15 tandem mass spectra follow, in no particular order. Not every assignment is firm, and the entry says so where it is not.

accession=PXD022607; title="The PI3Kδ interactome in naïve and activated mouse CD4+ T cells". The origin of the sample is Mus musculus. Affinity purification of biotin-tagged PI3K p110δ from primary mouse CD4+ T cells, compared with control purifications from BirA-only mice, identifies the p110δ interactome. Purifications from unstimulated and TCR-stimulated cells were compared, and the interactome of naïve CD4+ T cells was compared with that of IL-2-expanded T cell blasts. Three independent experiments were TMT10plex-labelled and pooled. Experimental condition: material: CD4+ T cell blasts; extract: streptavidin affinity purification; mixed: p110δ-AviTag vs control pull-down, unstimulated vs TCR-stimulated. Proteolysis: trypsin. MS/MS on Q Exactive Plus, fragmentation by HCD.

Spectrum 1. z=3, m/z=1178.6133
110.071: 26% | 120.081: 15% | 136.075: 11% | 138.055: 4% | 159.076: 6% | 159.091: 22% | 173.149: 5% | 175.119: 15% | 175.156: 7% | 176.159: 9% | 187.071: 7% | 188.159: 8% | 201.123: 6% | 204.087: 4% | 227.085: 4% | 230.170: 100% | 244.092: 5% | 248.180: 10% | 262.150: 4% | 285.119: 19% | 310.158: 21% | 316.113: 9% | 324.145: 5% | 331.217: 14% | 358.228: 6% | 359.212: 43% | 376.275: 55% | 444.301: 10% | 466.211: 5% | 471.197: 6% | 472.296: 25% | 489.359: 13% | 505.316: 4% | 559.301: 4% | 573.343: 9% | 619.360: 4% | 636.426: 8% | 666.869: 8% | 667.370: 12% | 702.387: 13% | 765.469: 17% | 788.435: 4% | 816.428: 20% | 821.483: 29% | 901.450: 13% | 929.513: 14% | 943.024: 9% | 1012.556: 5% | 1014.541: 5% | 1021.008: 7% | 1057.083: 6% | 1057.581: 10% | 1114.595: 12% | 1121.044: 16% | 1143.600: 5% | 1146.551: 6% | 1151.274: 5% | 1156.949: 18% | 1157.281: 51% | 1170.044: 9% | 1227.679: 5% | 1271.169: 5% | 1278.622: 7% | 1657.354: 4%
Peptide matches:
1. (tmt)-EITENLM(ox)ATGDLDQDGK(tmt)ISFDEFIK(tmt) as its M+1 isotope (99%)
Interpreted peaks: imm. F at 120.081 | whole tag at 230.170 | a1 at 331.217 | b1 at 359.212 | y1 at 376.275 | a2 at 444.301 | b2 at 472.296 | y2 at 489.359 | b3 at 573.343 | y3 at 636.426 | b4 at 702.387 | y4 at 765.469 | a5 at 788.435 | b5 at 816.428 | y10++ at 821.483 | b6 at 929.513 | y12++ at 943.024 | y14++ at 1057.083 | y14++ isotope at 1057.581 | y7 at 1114.595 | parent-CH4SO+++ at 1156.949 | parent-CH4SO+++ isotope at 1157.281 | y8 at 1227.679

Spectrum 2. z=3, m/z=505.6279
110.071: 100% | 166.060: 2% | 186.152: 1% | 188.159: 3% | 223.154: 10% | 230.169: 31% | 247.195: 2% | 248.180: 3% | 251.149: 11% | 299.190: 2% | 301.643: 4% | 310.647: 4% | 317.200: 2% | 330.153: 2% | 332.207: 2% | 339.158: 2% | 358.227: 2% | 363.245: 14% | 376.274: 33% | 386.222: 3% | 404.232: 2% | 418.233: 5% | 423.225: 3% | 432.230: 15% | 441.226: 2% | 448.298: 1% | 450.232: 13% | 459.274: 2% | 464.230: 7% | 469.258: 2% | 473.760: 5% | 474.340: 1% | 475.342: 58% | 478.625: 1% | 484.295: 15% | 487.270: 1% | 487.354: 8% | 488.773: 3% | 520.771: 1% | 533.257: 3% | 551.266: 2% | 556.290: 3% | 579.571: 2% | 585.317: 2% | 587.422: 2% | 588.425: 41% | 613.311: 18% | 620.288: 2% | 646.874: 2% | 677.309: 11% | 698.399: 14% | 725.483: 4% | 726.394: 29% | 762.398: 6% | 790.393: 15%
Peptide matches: not identified

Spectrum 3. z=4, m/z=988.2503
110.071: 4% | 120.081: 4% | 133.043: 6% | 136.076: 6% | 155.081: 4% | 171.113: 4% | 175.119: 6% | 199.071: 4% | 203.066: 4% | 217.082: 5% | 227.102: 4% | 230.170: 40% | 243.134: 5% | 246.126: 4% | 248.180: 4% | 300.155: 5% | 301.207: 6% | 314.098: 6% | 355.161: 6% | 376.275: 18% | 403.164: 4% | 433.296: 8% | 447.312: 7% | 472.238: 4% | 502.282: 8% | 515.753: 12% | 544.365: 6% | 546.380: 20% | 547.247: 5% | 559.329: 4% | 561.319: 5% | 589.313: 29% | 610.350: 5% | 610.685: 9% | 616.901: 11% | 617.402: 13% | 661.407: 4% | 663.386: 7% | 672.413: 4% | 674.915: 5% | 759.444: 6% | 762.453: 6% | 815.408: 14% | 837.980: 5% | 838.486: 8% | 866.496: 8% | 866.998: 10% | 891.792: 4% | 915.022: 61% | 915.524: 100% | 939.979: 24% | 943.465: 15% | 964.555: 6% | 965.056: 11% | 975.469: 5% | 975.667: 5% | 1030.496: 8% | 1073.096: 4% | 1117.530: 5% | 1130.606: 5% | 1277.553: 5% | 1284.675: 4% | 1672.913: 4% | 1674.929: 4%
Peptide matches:
1. (tmt)-ASNSPEQSSC(cam)LEGLDSEVPGPTEDLK(tmt)TDLGK(tmt) as its M+2 isotope (99%)
Interpreted peaks: imm. C(cam) at 133.043 | whole tag at 230.170 | int(LEG) at 300.155 | b1 at 301.207 | int(PEQ) at 355.161 | y1 at 376.275 | int(C(cam)LE) at 403.164 | y2 at 433.296 | b3 at 502.282 | y3 at 546.380 | a4 at 561.319 | b4 at 589.313 | y13+++ at 610.350 | y13+++ isotope at 610.685 | y7++ at 616.901 | y7++ isotope at 617.402 | y4 at 661.407 | y5 at 762.453 | b6 at 815.408 | y11++ at 837.980 | y11++ isotope at 838.486 | y12++ at 866.496 | y12++ isotope at 866.998 | y13++ at 915.022 | y13++ isotope at 915.524 | b7 at 943.465 | y14++ at 964.555 | y14++ isotope at 965.056 | b8 at 1030.496 | b9 at 1117.530 | b10 at 1277.553

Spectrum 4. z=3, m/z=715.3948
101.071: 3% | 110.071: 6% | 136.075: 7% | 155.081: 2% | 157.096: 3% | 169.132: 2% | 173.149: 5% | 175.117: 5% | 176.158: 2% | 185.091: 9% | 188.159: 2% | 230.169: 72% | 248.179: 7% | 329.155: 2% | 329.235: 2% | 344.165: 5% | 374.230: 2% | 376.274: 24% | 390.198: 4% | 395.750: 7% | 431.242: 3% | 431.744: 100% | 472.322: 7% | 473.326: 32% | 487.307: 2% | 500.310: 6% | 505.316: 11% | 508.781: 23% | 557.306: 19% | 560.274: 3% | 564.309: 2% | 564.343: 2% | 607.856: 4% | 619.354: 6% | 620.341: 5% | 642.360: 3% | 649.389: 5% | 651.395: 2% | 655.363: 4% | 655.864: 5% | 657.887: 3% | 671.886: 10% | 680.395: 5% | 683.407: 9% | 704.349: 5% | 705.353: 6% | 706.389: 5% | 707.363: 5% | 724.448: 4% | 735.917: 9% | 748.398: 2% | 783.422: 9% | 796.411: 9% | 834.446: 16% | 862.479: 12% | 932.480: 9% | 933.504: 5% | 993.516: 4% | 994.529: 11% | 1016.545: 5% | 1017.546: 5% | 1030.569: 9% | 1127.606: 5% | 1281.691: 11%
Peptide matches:
1. (tmt)-C(cam)K(tmt)DPGPPVGASNEK(tmt) as its M+1 isotope (99%)
Interpreted peaks: int(PG) at 155.081 | int(VG) at 157.096 | whole tag at 230.169 | b2++ at 374.230 | y1 at 376.274 | b1 at 390.198 | b3++ at 431.744 | y2-H2O at 487.307 | y2 at 505.316 | b5++ at 508.781 | b6++ at 557.306 | y9++ at 564.309 | y3 at 619.354 | b8++ at 655.363 | b8++ isotope at 655.864 | y4 at 706.389 | y6 at 834.446 | b3 at 862.479 | y7 at 933.504 | b5 at 1016.545 | b5 isotope at 1017.546 | y8 at 1030.569 | y9 at 1127.606 | y11 at 1281.691

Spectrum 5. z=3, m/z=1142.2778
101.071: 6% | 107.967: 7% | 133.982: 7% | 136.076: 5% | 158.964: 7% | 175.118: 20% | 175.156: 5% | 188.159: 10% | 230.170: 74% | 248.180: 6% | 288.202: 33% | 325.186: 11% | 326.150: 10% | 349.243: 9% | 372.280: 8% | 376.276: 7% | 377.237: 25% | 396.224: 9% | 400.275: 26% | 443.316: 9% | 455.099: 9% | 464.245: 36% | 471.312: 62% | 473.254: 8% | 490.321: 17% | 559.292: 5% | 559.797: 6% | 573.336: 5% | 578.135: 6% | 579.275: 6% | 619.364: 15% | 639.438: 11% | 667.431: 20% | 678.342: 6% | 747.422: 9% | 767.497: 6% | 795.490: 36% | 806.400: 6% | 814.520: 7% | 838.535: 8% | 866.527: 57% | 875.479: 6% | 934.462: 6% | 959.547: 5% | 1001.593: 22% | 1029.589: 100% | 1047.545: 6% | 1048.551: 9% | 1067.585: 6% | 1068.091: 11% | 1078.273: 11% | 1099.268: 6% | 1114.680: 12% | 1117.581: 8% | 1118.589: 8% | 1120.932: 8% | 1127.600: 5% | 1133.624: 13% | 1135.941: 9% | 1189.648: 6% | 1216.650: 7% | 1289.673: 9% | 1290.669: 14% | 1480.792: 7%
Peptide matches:
1. (tmt)-FLEQQNQVLRTK(tmt)WELLQQLDVGSR with a calcium ion in place of two protons (+37.947 Da); the site is not settled (40%)
2. something unlisted (60%)
Interpreted peaks: imm. Q at 101.071 | y1 at 175.118 | whole tag at 230.170 | a1 at 349.243 | b1 at 377.237 | b2 at 490.321 | b3 at 619.364 | b4 at 747.422 | b5 at 875.479 | y15++ at 1048.551 | b7 at 1117.581 | b7 isotope at 1118.589 | b8 at 1216.650

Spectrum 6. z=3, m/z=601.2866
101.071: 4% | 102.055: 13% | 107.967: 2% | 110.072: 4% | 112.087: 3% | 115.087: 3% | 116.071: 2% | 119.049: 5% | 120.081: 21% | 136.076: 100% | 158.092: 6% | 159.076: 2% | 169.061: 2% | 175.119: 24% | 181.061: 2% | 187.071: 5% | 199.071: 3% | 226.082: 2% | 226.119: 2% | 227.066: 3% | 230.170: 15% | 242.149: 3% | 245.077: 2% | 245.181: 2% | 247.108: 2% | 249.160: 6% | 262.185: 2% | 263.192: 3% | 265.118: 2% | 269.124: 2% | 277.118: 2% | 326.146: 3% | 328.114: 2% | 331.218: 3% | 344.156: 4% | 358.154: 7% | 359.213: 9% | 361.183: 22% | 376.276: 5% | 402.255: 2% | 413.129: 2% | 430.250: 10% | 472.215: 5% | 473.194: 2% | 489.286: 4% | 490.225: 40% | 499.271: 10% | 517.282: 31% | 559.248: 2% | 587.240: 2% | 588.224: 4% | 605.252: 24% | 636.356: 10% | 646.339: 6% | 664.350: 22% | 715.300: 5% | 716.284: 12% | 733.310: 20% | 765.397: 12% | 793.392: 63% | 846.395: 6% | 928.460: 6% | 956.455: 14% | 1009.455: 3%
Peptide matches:
1. (tmt)-EASFEYLQN(deam)EGER (99%)
Interpreted peaks: imm. Q at 101.071 | imm. E at 102.055 | imm. R-NH3 at 112.087 | imm. F at 120.081 | imm. Y at 136.076 | y1-NH3 at 158.092 | int(AS) at 159.076 | int(EG-H2O) at 169.061 | y1 at 175.119 | int(EG) at 187.071 | int(N(deam)E-H2O) at 227.066 | whole tag at 230.170 | int(LQ) at 242.149 | int(N(deam)E) at 245.077 | int(FE) at 277.118 | a1 at 331.218 | y3-NH3 at 344.156 | y6-H2O++ at 358.154 | b1 at 359.213 | y3 at 361.183 | a2 at 402.255 | b2 at 430.250 | y4-H2O at 472.215 | y4-NH3 at 473.194 | a3 at 489.286 | y4 at 490.225 | b3-H2O at 499.271 | b3 at 517.282 | y5-H2O at 587.240 | y5-NH3 at 588.224 | y5 at 605.252 | a4 at 636.356 | b4-H2O at 646.339 | b4 at 664.350 | y6-H2O at 715.300 | y6-NH3 at 716.284 | y6 at 733.310 | a5 at 765.397 | b5 at 793.392 | y7 at 846.395 | a6 at 928.460 | b6 at 956.455 | y8 at 1009.455

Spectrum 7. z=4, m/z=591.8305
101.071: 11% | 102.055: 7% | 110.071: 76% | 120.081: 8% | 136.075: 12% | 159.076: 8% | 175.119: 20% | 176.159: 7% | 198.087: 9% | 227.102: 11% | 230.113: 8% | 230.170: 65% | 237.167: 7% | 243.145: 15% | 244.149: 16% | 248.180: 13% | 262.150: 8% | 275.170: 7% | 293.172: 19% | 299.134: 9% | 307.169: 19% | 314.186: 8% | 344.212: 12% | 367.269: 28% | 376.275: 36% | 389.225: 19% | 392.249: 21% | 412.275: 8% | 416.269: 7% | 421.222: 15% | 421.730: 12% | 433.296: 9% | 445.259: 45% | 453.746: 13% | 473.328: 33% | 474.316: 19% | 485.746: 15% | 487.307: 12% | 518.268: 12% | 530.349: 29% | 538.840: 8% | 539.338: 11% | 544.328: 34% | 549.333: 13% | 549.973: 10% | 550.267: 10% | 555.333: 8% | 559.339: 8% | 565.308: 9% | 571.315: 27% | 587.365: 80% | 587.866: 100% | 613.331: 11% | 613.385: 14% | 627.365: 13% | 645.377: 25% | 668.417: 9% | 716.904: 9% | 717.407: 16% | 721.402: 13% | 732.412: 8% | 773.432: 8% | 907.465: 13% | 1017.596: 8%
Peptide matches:
1. (tmt)-NTVTQSASGDPEVDK(tmt)K(tmt) as its M+1 isotope (99%)
Interpreted peaks: imm. Q at 101.071 | imm. E at 102.055 | whole tag at 230.170 | b1 at 344.212 | y2++ at 367.269 | y1 at 376.275 | y3-NH3++ at 416.269 | b2 at 445.259 | y4++ at 474.316 | y5++ at 538.840 | y5++ isotope at 539.338 | b3 at 544.328 | y6++ at 587.365 | y6++ isotope at 587.866 | b4-H2O at 627.365 | b4 at 645.377 | y9++ at 716.904 | y9++ isotope at 717.407 | b5 at 773.432

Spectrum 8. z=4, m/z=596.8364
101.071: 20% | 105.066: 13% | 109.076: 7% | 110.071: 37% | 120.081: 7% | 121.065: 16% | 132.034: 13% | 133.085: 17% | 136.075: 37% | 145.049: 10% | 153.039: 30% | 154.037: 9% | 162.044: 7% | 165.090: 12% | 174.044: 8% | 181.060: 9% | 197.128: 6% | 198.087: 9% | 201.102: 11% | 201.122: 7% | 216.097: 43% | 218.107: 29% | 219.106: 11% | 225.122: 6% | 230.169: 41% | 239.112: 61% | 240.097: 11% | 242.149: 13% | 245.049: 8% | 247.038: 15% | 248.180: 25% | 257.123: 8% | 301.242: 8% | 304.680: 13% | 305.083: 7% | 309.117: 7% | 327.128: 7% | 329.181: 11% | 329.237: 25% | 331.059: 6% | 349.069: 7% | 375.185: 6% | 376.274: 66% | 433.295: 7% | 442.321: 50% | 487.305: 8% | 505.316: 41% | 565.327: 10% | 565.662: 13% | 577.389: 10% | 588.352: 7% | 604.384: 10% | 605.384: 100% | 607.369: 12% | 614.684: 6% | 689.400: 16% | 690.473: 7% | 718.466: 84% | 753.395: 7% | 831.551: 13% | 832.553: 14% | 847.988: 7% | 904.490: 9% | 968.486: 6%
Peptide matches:
1. (tmt)-VLYLLSQLQQSQM(ox)TEK(tmt) as its M+1 isotope (98%)
Interpreted peaks: imm. Q at 101.071 | imm. Y at 136.075 | whole tag at 230.169 | a1 at 301.242 | int(LSQ) at 329.181 | b1 at 329.237 | y1 at 376.274 | b2 at 442.321 | y2-H2O at 487.305 | y2 at 505.316 | a3 at 577.389 | y3-H2O at 588.352 | b3 at 605.384 | y4-CH4SO at 689.400 | a4 at 690.473 | b4 at 718.466 | y4 at 753.395 | b5 at 831.551 | b5 isotope at 832.553 | y6-CH4SO at 904.490 | y6 at 968.486

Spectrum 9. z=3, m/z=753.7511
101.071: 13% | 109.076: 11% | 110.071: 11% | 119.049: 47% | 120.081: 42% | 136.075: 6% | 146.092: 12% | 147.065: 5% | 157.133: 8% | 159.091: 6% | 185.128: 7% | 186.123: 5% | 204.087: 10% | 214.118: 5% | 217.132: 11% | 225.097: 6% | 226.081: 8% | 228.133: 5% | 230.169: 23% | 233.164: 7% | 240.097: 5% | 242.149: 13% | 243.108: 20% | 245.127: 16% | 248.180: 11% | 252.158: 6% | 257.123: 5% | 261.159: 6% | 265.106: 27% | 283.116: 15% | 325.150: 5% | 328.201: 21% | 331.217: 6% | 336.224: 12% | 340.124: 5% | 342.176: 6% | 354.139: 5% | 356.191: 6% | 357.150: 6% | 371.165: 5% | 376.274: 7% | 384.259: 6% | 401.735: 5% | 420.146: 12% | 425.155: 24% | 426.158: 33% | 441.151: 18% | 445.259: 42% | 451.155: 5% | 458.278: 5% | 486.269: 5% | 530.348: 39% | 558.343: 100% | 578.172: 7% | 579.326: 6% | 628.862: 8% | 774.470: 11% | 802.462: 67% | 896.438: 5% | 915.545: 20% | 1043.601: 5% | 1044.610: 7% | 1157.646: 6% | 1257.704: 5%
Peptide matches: no peptide assigned

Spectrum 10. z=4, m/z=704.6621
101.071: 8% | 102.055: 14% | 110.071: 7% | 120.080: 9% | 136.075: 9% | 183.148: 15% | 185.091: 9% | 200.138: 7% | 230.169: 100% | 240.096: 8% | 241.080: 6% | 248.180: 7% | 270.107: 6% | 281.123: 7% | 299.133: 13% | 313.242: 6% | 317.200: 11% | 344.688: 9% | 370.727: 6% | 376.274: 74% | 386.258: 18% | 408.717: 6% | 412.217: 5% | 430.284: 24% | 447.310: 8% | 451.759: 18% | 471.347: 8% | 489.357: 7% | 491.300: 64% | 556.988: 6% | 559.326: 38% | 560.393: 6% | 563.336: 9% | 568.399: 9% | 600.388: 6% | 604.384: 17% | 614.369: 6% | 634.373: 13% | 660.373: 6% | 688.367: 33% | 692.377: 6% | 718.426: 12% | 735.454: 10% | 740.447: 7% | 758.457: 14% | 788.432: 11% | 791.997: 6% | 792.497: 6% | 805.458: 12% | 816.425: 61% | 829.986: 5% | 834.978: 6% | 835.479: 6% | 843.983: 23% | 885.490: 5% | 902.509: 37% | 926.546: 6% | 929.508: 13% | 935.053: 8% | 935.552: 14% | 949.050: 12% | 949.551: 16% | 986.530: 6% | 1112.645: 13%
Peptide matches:
1. (tmt)-SLEEQGVTHNVK(tmt)AMVLELK(tmt) as its M+3 isotope (85%)
2. something unlisted (15%)
Interpreted peaks: imm. Q at 101.071 | imm. E at 102.055 | imm. H at 110.071 | whole tag at 230.169 | b1 at 317.200 | y1 at 376.274 | b2 at 430.284 | y2-H2O at 471.347 | y2 at 489.357 | b3 at 559.326 | y3-H2O at 600.388 | y12+++ at 614.369 | a4 at 660.373 | b4 at 688.367 | a5 at 788.432 | b5 at 816.425

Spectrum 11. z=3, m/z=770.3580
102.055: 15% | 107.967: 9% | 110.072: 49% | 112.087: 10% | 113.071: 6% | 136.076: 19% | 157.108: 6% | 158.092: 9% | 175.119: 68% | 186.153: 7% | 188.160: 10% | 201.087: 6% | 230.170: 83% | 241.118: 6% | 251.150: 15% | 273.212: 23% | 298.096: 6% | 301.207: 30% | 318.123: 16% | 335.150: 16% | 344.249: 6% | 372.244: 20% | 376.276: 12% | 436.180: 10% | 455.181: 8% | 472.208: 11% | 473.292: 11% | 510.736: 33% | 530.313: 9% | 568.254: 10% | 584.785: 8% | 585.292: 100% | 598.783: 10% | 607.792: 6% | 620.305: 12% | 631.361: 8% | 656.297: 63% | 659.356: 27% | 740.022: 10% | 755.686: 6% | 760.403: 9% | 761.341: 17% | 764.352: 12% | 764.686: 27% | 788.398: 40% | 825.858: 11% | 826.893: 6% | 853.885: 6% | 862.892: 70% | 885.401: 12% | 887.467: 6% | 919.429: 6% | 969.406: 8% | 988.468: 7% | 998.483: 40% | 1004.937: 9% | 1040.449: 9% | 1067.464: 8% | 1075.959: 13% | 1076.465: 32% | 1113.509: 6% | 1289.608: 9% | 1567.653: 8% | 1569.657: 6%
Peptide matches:
1. (tmt)-AATGEEVSAEDLGGADLHC(cam)R and a sodium ion in place of a proton (+21.982 Da), position not fixed by the fragments (90%)
Interpreted peaks: imm. E at 102.055 | imm. H at 110.072 | imm. R-NH3 at 112.087 | y1-H2O at 157.108 | y1-NH3 at 158.092 | y1 at 175.119 | whole tag at 230.170 | int(LH) at 251.150 | a1 at 273.212 | int(HC(cam)) at 298.096 | b1 at 301.207 | y2-NH3 at 318.123 | y2 at 335.150 | a2 at 344.249 | b2 at 372.244 | y3-NH3 at 455.181 | y3 at 472.208 | b3 at 473.292 | b4 at 530.313 | y4 at 585.292 | a5 at 631.361 | b5 at 659.356 | a6 at 760.403 | y14++ at 761.341 | parent-H2O+++ at 764.352 | parent-NH3+++ at 764.686 | b6 at 788.398 | y15++ at 825.858 | y8 at 885.401 | b7 at 887.467 | y9 at 998.483 | y19++ at 1004.937 | y10 at 1113.509

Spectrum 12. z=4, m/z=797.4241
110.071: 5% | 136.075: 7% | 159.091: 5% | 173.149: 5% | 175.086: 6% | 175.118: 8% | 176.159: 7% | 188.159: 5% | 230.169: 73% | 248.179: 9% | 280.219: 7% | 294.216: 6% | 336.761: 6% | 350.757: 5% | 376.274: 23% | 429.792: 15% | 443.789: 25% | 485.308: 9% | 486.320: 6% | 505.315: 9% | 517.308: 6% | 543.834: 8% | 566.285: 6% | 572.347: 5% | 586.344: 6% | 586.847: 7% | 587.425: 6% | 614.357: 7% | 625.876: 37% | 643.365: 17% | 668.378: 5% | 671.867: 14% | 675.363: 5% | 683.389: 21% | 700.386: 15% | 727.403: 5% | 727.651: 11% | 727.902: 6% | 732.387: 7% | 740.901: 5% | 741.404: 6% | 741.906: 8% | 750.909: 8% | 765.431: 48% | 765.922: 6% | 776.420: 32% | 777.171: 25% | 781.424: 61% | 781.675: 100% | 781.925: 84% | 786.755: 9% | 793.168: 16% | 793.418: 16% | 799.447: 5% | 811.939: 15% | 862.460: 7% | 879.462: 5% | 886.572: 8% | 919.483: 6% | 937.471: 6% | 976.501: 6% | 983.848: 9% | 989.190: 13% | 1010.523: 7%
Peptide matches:
1. (tmt)-K(tmt)LGEM(ox)W(ox)NNTAADDK(tmt)QPYEK(tmt) (90%)
Interpreted peaks: imm. Y at 136.075 | imm. W at 159.091 | whole tag at 230.169 | b1++ at 294.216 | b2++ at 350.757 | y1 at 376.274 | b4++ at 443.789 | y2 at 505.315 | b5++ at 517.308 | b1 at 587.425 | y6++ at 625.876 | y3 at 668.378 | b7++ at 675.363 | y7++ at 683.389 | b8++ at 732.387 | y8++ at 740.901 | y8++ isotope at 741.404 | y8++ 2nd isotope at 741.906 | y4 at 765.431 | y9++ at 776.420 | parent-CH4SO++++ at 781.424 | parent-CH4SO++++ isotope at 781.675 | parent-CH4SO++++ 2nd isotope at 781.925 | parent-NH3++++ at 793.168 | parent-NH3++++ isotope at 793.418 | y10++ at 811.939 | y11++ at 862.460 | b4 at 886.572 | y12++ at 919.483 | y13++ at 976.501

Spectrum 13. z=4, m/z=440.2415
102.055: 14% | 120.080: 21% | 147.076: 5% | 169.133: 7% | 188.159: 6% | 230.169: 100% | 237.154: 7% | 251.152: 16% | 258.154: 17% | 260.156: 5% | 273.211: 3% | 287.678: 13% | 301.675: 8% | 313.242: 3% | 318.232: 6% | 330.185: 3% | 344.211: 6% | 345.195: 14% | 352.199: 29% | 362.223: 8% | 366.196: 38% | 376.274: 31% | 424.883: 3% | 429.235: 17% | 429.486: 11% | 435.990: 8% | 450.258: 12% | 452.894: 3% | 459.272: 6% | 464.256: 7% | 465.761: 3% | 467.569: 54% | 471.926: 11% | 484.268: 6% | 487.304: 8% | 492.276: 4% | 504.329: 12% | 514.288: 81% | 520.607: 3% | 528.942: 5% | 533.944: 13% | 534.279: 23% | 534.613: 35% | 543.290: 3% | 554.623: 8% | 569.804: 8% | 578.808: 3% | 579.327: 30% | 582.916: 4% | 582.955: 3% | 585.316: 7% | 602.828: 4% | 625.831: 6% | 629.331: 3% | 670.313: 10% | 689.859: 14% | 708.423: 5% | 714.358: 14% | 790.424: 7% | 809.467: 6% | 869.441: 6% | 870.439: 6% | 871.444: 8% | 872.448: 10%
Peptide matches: unknown

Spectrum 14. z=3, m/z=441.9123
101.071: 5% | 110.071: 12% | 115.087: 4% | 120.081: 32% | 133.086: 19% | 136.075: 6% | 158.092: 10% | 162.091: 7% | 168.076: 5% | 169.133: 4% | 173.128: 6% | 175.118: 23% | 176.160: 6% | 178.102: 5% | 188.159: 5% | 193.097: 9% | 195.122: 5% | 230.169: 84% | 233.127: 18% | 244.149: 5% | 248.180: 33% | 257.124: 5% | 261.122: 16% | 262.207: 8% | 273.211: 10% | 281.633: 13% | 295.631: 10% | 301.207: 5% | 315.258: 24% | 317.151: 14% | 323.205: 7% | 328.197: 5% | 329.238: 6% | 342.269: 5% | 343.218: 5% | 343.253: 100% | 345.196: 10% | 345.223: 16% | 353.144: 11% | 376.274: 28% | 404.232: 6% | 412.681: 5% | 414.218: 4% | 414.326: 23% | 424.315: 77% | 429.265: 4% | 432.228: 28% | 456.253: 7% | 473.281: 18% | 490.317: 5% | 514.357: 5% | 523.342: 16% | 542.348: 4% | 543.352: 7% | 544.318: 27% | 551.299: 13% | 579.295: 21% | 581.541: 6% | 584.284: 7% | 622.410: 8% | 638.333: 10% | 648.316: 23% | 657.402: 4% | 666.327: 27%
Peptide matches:
1. (tmt)-DSFSLAQGLR as its M+1 isotope (99%)
Interpreted peaks: imm. Q at 101.071 | imm. F at 120.081 | y1-NH3 at 158.092 | y1 at 175.118 | whole tag at 230.169 | int(AQG) at 257.124 | y3-NH3 at 328.197 | b1 at 345.196 | y3 at 345.223 | a2 at 404.232 | b2-H2O at 414.218 | b2 at 432.228 | y4-NH3 at 456.253 | y4 at 473.281 | y5 at 544.318 | a3 at 551.299 | b3 at 579.295 | a4 at 638.333 | b4-H2O at 648.316 | y6 at 657.402 | b4 at 666.327

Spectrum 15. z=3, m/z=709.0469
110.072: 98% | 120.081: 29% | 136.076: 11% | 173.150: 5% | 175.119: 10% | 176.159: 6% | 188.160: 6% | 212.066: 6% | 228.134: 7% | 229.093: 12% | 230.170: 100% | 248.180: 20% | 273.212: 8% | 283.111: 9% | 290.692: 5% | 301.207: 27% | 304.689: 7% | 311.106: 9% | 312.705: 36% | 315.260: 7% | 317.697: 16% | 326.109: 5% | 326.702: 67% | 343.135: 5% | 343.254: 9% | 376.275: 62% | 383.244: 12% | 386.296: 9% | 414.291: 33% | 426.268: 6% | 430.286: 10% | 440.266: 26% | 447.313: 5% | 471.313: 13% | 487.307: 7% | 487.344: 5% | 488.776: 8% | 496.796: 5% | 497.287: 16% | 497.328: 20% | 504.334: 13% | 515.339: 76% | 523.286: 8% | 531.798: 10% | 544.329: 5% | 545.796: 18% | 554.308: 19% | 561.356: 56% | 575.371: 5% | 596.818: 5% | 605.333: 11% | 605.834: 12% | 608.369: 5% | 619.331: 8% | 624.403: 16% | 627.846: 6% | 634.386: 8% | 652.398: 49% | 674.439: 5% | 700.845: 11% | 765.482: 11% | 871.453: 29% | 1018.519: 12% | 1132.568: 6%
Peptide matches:
1. (tmt)-AITHLNNNFM(diox)FGQK(tmt) (85%)
2. something unlisted (15%)
Interpreted peaks: imm. H at 110.072 | imm. F at 120.081 | int(LN) at 228.134 | int(NN) at 229.093 | whole tag at 230.170 | a1 at 273.212 | int(FM(diox)-CO) at 283.111 | b1 at 301.207 | int(FM(diox)) at 311.106 | b4-H2O++ at 317.697 | b4++ at 326.702 | int(NNN) at 343.135 | y1 at 376.275 | b5++ at 383.244 | a2 at 386.296 | b2 at 414.291 | b6++ at 440.266 | y2-NH3 at 487.307 | a3 at 487.344 | b7-NH3++ at 488.776 | b7++ at 497.287 | b3-H2O at 497.328 | y2 at 504.334 | b3 at 515.339 | y3-NH3 at 544.329 | b8-NH3++ at 545.796 | b8++ at 554.308 | y3 at 561.356 | b9-NH3++ at 619.331 | a4 at 624.403 | b9++ at 627.846 | b4-H2O at 634.386 | b4 at 652.398 | b10-NH3++ at 700.845 | b5 at 765.482 | y5 at 871.453 | y6 at 1018.519 | y7 at 1132.568